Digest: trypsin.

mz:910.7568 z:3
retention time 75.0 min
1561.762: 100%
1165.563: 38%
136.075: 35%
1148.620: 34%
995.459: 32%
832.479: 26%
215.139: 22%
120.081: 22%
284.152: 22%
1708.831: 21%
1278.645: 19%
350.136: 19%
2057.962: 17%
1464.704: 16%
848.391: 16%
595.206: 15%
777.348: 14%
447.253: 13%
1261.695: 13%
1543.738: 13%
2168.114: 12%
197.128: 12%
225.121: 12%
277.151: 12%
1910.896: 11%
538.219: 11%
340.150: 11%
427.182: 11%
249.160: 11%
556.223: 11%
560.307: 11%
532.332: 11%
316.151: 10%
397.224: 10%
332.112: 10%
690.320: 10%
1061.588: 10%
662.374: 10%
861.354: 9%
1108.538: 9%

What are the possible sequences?
ELDSEVFSDFPGELGIFASHYENK
P(correct): 99%

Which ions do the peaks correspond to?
[(690.32, "y5"), (777.35, "y6"), (848.39, "y7"), (995.46, "y8"), (1108.54, "y9"), (1165.56, "y10"), (1278.65, "y11"), (1464.70, "y13"), (1561.76, "y14"), (1708.83, "y15"), (1910.90, "y17"), (2057.96, "y18"), (1543.74, "y14-18"), (225.12, "b2-18"), (340.15, "b3-18"), (427.18, "b4-18"), (556.22, "b5-18"), (215.14, "a2"), (316.15, "internal LDS"), (350.14, "internal FSD"), (120.08, "imm F"), (136.08, "imm Y")]

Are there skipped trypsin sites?
It has none.